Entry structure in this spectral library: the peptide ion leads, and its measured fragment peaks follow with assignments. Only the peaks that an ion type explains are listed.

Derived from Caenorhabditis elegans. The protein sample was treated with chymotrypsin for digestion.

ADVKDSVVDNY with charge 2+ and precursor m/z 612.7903
136.076 1.00 imm. Y
159.078 0.10 a2
182.081 0.33 y1
187.072 0.13 b2
187.108 0.09 internal-SV
202.083 0.05 internal-DN-CO
215.103 0.16 internal-DV
228.171 0.09 internal-VK
230.077 0.23 internal-DN
244.130 0.12 internal-KD
279.098 0.23 y2-NH3
284.125 0.14 internal-DSV-H2O
286.140 0.11 b3
296.125 0.15 y2
302.135 0.13 internal-DSV
329.146 0.05 internal-VDN
343.198 0.14 internal-DVK
394.125 0.10 y3-NH3
401.204 0.10 internal-DSVV
414.236 0.08 b4
430.230 0.25 internal-VKDS
458.226 0.08 internal-DVKD
511.251 0.11 b5-H2O
529.261 0.31 b5
598.285 0.16 b6-H2O
616.294 0.34 b6
687.368 0.19 a7
697.352 0.35 b7-H2O
715.363 0.65 b7
796.420 0.07 b8-H2O
814.431 0.14 b8
929.458 0.17 b9
Est. probability: 0.99

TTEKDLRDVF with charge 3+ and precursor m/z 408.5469
120.081 1.00 imm. F
166.086 0.53 y1
175.108 0.25 a2
185.092 0.18 b2-H2O
203.103 0.38 b2
385.220 0.33 internal-DLR
474.220 0.05 internal-TEKD
484.288 0.05 internal-LRDV
500.247 0.28 internal-DLRD
536.284 0.12 y4
575.267 0.05 b5
649.367 0.46 y5
764.393 0.44 y6
875.467 0.07 y7-NH3
892.489 0.24 y7
941.470 0.08 b8-H2O
959.481 0.29 b8
Est. probability: 0.99

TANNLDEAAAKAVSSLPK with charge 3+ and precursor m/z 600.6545
145.097 0.77 a2
173.092 0.35 b2
186.088 0.06 internal-AN
200.139 0.10 internal-AK
201.098 0.03 internal-NN-CO
217.082 0.04 internal-DE-CO
226.155 0.16 y2-H2O
228.135 0.07 internal-NL
229.093 0.25 internal-NN
244.166 1.00 y2
245.077 0.07 internal-DE
287.136 0.05 b3
316.114 0.09 internal-DEA
342.178 0.06 internal-NNL
357.250 0.04 y3
373.186 0.04 a4
387.152 0.05 internal-DEAA
401.177 0.04 b4
415.262 0.04 y8(2+)
444.281 0.04 y4
457.206 0.04 internal-NNLD
514.261 0.04 b5
531.314 0.18 y5
630.384 0.11 y6
701.420 0.33 y7
829.517 0.14 y8
900.555 0.21 y9
971.591 0.23 y10
1042.628 0.26 y11
1153.659 0.04 y12-H2O
1171.669 0.11 y12
1268.695 0.04 y13-H2O
1286.697 0.53 y13
1399.784 0.23 y14
1513.824 0.16 y15
1610.846 0.13 y16-NH3
1627.870 0.21 y16
1698.912 0.05 y17
Est. probability: 0.99

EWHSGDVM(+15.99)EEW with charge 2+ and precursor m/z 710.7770
159.092 0.51 imm. W
205.097 1.00 y1
316.129 0.58 b2
397.148 0.22 internal-HSGD
406.129 0.19 internal-M(+15.99)EE
406.173 0.13 b7(2+)
435.178 0.30 b3-H2O
453.189 0.60 b3
522.211 0.13 b4-H2O
540.218 0.13 b4
694.259 0.72 b6-H2O
783.341 0.22 a7
793.327 0.43 b7-H2O
811.338 0.97 b7
894.374 0.12 b8-CH4SO
940.365 0.23 b8-H2O
958.372 0.48 b8
1023.418 0.21 b9-CH4SO
1059.420 0.14 a9
1069.402 0.17 b9-H2O
1087.417 0.36 b9
1152.456 0.21 b10-CH4SO
1216.458 0.16 b10
Est. probability: 0.99